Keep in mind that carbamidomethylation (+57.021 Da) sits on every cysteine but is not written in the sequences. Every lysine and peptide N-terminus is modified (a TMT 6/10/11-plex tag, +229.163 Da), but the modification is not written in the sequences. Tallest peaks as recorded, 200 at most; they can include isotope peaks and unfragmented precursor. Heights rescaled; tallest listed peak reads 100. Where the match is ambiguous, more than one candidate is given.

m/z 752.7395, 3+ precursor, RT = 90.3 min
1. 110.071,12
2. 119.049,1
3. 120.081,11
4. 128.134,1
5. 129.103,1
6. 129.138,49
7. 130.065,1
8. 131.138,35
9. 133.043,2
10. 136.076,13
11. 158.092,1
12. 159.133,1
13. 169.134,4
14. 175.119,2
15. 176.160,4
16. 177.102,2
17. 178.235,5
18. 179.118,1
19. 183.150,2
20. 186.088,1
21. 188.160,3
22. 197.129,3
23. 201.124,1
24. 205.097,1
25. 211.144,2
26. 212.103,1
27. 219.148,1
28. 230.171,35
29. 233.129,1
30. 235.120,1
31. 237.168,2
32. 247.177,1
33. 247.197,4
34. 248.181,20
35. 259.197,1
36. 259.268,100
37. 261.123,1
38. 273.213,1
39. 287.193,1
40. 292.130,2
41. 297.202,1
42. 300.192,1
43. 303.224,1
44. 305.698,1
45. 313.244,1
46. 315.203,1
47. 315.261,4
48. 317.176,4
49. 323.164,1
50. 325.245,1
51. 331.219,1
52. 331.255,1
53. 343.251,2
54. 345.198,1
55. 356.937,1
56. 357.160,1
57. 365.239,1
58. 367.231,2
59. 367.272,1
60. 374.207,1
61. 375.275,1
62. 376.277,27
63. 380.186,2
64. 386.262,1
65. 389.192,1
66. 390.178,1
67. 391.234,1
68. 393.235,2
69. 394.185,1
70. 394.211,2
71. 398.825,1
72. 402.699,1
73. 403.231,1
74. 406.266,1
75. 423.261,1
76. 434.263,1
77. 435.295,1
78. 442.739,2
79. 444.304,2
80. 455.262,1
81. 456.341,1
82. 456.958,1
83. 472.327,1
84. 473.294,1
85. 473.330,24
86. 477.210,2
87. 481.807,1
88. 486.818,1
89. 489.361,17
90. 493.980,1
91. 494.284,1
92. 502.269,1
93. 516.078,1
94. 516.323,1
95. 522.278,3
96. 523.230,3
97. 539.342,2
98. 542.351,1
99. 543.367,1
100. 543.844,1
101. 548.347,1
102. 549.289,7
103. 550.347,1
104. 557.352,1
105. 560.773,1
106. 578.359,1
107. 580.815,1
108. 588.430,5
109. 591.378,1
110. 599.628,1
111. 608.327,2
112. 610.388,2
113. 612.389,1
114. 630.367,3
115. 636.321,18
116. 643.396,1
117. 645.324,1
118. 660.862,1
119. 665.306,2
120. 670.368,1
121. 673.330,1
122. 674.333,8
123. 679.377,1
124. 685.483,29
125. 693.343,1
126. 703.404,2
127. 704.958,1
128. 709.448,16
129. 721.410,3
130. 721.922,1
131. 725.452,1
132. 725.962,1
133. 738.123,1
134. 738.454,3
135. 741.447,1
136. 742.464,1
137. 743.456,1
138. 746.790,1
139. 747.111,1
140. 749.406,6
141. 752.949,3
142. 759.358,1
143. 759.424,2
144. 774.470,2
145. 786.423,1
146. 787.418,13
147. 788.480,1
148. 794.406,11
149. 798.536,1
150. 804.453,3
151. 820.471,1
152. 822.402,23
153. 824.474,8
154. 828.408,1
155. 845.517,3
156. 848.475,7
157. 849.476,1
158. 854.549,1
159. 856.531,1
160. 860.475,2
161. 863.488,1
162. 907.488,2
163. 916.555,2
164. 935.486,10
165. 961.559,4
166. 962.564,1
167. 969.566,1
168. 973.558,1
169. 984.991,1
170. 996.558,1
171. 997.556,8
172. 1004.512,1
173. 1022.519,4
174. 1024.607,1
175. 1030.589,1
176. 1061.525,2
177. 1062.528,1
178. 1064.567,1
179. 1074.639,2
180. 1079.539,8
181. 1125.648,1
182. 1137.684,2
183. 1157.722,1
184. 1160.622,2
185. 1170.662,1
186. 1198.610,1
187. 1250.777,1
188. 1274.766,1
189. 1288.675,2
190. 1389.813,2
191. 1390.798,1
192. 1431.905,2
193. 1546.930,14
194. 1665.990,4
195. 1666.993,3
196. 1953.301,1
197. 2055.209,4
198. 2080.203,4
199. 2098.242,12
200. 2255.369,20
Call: YENWISGFNACPVLK
Reliability: 0.90
Other candidates: -
PTMs: only the fixed ones
Theoretical neutral mass: 2255.1815 Da
Intensity explained: 40%
Bond coverage: 14 of 14
Organism: Bacillus subtilis
Measured neutral mass: 2255.197 Da
Order not fixed by the main ion series: none
What each peak is: 120.081 F immonium, 128.134 reporter ion, 129.138 reporter ion, 131.138 reporter ion, 133.043 C(cam) immonium, 136.076 Y immonium, 230.171 cleaved tag, 292.130 internal SGF, 357.160 internal CPV, 365.239 a1, 376.277 y1, 390.178 internal GFNA, 393.235 b1, 423.261 y5 2+, 489.361 y2, 494.284 a2, 522.278 b2, 588.430 y3, 608.327 a3, 636.321 b3, 685.483 y4, 794.406 a4, 822.402 b4, 845.517 y5, 907.488 a5, 916.555 y6, 935.486 b5, 1004.512 b6-H2O, 1022.519 b6, 1030.589 y7, 1061.525 b7-H2O, 1062.528 b7-H2O 13C, 1079.539 b7
Probably co-isolated: GFDSIVLLKDGLYK, charge 3, m/z 752.46; its peaks: 434.263 b2, 539.342 y2, 549.289 b3, 709.448 y4, 749.406 b5, 824.474 y5, 848.475 b6, 961.559 b7, 1074.639 b8, 1431.905 b9, 1546.930 b10

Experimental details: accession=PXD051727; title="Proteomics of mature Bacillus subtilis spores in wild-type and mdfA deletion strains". Species: Bacillus subtilis PY79. Digestion: trypsin. Instrument | Orbitrap Fusion.